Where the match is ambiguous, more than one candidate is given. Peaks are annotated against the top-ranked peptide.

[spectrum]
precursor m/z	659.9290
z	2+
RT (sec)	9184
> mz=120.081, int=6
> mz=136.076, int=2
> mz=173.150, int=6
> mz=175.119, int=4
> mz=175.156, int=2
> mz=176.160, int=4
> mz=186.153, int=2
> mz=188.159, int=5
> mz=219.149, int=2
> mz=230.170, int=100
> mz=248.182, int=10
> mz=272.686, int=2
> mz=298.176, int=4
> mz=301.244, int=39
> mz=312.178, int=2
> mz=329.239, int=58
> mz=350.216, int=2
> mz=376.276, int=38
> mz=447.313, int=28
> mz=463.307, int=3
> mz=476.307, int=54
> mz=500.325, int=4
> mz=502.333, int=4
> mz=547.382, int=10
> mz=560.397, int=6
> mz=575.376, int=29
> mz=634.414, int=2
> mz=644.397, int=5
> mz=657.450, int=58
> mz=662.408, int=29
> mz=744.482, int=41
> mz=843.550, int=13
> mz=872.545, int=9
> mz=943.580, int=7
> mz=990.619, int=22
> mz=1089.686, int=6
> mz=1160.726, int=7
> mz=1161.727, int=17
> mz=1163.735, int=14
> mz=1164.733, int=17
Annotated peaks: 120.081 [F immonium], 230.170 [whole tag], 298.176 [SPL internal], 301.244 [a1], 329.239 [b1], 376.276 [y1], 447.313 [y2], 476.307 [b2], 547.382 [a3], 560.397 [y3], 575.376 [b3], 634.414 [a4], 644.397 [b4-H2O], 657.450 [y4], 662.408 [b4], 744.482 [y5], 843.550 [y6], 872.545 [b6], 943.580 [b7], 990.619 [y7]
Hits:
* [TMT6plex]-VFVSPLAK[TMT6plex]	very strong
Elemental formula: C58[13C]8H109N11[15N]2O14
Monoisotopic mass: 1317.8426 Da
Precursor error: +0.6 ppm
Share of listed intensity explained: 83%
Bond coverage: 7 of 7
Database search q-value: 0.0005
Neutral mass: 1317.843 Da
Order taken from the database: none

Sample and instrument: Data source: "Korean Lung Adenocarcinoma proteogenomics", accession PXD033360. The analysed material came from Homo sapiens. The sample: material: lung tissue; clinical group: never-smoker lung adenocarcinoma without EGFR or ALK alteration; extract: tryptic peptides, high-pH reversed-phase fraction, global proteome; fraction: 7. Digestion enzyme: trypsin. Spectra were recorded on Q Exactive using HCD fragmentation.